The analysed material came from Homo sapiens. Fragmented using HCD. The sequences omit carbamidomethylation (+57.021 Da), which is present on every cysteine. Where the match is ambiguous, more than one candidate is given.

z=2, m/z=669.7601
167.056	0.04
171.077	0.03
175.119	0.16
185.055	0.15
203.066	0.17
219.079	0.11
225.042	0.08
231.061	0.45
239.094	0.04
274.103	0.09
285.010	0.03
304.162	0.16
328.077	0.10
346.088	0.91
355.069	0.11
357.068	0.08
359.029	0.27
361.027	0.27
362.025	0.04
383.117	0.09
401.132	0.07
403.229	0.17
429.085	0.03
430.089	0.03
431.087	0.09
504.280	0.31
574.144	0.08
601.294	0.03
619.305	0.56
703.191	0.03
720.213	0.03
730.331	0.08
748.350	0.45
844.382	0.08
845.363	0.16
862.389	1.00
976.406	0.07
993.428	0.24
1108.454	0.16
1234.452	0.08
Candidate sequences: {"DDDMNEDTVER": "99%"}
PTMs: none | Chemical formula: C50H79N15O26S | Monoisotopic mass: 1337.5041 Da | Explained intensity: 76% | Bond coverage: 9 of 10 | Species: Homo sapiens | Stretches of unproven order: none
What each peak is:
m/z 175.119: y1
m/z 203.066: a2
m/z 231.061: b2
m/z 304.162: y2
m/z 328.077: b3-18
m/z 346.088: b3
m/z 403.229: y3
m/z 504.280: y4
m/z 574.144: b5-17
m/z 601.294: y5-18
m/z 619.305: y5
m/z 703.191: b6-17
m/z 720.213: b6
m/z 730.331: y6-18
m/z 748.350: y6
m/z 844.382: y7-18
m/z 845.363: y7-17
m/z 862.389: y7
m/z 976.406: y8-17
m/z 993.428: y8
m/z 1108.454: y9